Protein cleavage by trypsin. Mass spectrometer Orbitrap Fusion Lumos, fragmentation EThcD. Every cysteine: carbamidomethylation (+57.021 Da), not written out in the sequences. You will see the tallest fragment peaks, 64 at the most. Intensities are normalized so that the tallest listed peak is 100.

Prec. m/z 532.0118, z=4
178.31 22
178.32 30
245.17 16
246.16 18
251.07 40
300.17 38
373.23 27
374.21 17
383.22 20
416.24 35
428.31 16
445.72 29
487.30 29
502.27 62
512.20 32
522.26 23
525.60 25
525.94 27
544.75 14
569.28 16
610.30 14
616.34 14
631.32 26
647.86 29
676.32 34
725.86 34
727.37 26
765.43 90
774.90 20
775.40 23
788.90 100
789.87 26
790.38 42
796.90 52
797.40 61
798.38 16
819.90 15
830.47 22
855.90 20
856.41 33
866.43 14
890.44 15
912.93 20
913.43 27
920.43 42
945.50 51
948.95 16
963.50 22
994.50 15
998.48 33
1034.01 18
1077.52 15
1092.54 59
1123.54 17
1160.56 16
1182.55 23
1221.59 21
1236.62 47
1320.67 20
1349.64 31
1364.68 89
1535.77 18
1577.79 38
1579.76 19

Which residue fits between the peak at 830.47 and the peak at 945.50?
The gap amounts to 115.03; the matching residue is aspartate (D) at residue mass 115.03.

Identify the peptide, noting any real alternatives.
VGGAEGTKLDDDFKEMERK
Confidence: near certain

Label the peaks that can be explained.
z3 at 416.24, z5 at 676.32, z13 2+ at 819.90, z15 2+ at 912.93, c9 at 830.47, c10 at 945.50, c14 2+ at 725.86, c15 at 1579.76, c15 2+ at 790.38, c16 2+ at 855.90, c17 2+ at 920.43, c18 2+ at 998.48, z9+H at 1182.55, c16 2+ 13C at 856.41, z15 2+ 13C at 913.43